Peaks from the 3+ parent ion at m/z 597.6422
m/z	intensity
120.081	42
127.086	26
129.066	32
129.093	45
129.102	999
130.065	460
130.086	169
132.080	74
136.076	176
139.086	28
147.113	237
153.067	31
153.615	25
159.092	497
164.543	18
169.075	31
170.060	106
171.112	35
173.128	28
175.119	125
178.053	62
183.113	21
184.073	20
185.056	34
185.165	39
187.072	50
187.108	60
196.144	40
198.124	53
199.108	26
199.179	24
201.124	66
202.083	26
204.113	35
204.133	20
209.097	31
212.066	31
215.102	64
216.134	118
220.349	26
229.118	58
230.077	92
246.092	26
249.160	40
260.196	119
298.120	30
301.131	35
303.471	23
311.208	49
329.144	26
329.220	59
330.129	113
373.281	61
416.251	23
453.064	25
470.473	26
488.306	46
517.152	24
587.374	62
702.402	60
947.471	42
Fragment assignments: [(129.102, "y1-H2O"), (159.092, "W immonium"), (147.113, "y1"), (130.086, "y1-NH3"), (260.196, "y2"), (216.134, "b2"), (330.129, "int(DVD)"), (587.374, "y5"), (373.281, "y3"), (702.402, "y6"), (329.220, "b3"), (198.124, "b2-H2O"), (311.208, "b3-H2O"), (488.306, "y4"), (199.108, "b2-NH3"), (416.251, "b4")]
Candidate: SKLSNWQNMDVDLLK
Probability: 0.99
Other candidates: nothing close
Formula: C78H127N21O25S
Precursor error: +0.8 ppm
Intensity explained: 53%
Backbone bonds with an ion: 9 of 14
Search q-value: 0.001
Order not fixed by the main ion series: S1-K2, N5-M9

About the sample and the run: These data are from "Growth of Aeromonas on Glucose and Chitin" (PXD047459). Species listed for the study: Aeromonas bestiarum and Aeromonas rivuli. Recorded for this sample: strain: DSM 13956; material: culture supernatant (secretome); medium: M9 minimal medium with amorphous chitin 0.5 g/L. Digestion protease: trypsin. Instrument: Q Exactive HF (fragmentation by HCD).